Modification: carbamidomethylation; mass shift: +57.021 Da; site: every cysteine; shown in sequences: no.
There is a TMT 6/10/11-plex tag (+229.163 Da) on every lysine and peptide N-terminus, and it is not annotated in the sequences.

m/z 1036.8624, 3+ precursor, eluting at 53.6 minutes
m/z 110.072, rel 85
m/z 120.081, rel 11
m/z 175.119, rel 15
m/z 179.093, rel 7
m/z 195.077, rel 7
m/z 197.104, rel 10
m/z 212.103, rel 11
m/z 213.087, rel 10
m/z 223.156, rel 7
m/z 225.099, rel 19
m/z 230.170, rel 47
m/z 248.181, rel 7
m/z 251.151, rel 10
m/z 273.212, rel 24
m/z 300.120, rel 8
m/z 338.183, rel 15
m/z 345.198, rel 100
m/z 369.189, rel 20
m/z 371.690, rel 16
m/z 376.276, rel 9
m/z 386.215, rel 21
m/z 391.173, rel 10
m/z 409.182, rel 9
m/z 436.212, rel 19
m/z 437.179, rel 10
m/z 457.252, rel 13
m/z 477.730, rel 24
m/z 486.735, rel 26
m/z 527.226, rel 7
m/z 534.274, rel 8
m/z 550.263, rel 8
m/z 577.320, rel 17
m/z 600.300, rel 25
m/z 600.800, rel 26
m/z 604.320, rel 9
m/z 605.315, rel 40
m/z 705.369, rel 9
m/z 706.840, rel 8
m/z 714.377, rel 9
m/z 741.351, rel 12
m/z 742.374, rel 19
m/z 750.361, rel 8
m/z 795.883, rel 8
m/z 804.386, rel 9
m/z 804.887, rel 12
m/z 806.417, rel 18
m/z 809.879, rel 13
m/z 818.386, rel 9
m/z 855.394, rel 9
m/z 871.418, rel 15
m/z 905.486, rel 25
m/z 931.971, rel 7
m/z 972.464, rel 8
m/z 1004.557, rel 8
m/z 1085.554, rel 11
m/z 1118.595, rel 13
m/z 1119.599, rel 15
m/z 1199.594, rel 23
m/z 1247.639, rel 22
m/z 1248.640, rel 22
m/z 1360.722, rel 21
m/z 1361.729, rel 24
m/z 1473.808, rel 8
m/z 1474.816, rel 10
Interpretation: DPYHETLNPDSHLIENVVTTFAPNR
How sure: almost certain, 99%
Calculated mass: 3107.5515 Da; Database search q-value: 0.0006; Protein match: Laminin subunit beta-1 (Lamb1, P02469); Location: 83-107; Protein's organism: Mus musculus
Labelled peaks: 110.072: imm H, 120.081: imm F, 175.119: y1, 197.104: internal SH-CO, 212.103: internal NP, 213.087: internal PD, 223.156: internal HL-CO, 225.099: internal SH, 230.170: tag ion, 251.151: internal HL, 300.120: internal PDS, 338.183: internal SHL, 345.198: b1, 369.189: y3-NH3, 371.690: b4^2, 386.215: y3, 436.212: b5^2, 437.179: internal PDSH, 457.252: y4, 477.730: b6-H2O^2, 486.735: b6^2, 527.226: internal PYHE, 534.274: b7-H2O^2, 550.263: internal PDSHL, 577.320: a3, 600.300: b8^2, 600.800: b8^2+i, 604.320: y5, 605.315: b3, 705.369: y6, 714.377: a4, 742.374: b4, 806.417: y7, 809.879: b12-NH3^2, 818.386: b12^2, 871.418: b5, 905.486: y8, 972.464: b6, 1004.557: y9, 1085.554: b7, 1118.595: y10, 1119.599: y10+i, 1199.594: b8, 1247.639: y11, 1248.640: y11+i, 1360.722: y12, 1361.729: y12+i, 1473.808: y13, 1474.816: y13+i

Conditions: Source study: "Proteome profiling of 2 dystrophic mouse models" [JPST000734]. In terms of species, the sample is from Mus musculus. Conditions of this sample: strain: C57BL/6 background; material: tibialis anterior muscle; health: mixed: healthy and Duchenne muscular dystrophy models; time: 80 weeks of age; multiplexed genotypes: wild type, mdx, mdx52 (3 mice each); fraction: IEF fraction 57. Proteins were digested with trypsin. Measured on Q Exactive (HCD).